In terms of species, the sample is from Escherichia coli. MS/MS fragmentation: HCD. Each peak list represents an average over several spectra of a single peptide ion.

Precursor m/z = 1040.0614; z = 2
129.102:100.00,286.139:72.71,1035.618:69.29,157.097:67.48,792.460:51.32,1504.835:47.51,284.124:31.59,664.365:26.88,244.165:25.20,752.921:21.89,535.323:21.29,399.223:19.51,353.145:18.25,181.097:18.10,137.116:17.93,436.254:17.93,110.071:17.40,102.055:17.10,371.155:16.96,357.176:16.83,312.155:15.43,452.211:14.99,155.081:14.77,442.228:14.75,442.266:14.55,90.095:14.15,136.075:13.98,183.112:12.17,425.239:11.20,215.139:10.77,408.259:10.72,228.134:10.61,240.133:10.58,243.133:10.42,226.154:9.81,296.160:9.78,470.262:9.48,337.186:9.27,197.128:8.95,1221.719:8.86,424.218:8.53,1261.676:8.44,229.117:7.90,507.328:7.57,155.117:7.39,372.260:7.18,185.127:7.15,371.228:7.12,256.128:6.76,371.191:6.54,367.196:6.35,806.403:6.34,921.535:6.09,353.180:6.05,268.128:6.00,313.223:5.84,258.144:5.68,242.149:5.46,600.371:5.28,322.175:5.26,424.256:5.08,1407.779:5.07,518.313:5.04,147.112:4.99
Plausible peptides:
  GVELAPGESVPM[Carbamidomethyl]VGVVEKPK (85%)
  none of these (15%)
Modifications: carbamidomethylation on M12
Elemental formula: C92H155N23O29S
Explained intensity: 39%
Organism: Escherichia coli
Fragment annotation: 129.102 [a2], 286.139 [b3], 157.097 [b2], 284.124 [internal PGE], 244.165 [y2], 399.223 [b4], 102.055 [immonium E], 371.155 [internal PGES], 442.266 [a5], 226.154 [y2-H2O], 470.262 [b5], 372.260 [y3], 371.228 [a4], 268.128 [b3-H2O], 258.144 [a3], 600.371 [y5], 147.112 [y1]